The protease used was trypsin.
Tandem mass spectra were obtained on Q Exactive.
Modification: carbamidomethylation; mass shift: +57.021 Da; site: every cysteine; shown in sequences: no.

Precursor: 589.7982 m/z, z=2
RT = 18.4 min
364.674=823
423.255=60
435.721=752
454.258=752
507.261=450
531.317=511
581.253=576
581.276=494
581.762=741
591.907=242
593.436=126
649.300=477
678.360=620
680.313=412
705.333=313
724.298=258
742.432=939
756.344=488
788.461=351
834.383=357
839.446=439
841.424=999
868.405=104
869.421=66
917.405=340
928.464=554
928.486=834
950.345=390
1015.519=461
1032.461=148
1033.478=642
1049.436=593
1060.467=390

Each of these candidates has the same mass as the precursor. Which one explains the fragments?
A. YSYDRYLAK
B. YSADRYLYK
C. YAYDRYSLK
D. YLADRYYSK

B - YSADRYLYK.

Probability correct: 0.99
Peaks accounted for: 423.255: y3 | 742.432: y5 | 928.486: y7 | 1015.519: y8 | 756.344: b6 | 869.421: b7 | 1032.461: b8 | 839.446: y6-H2O | 841.424: a7 | 581.276: parent-NH3 2+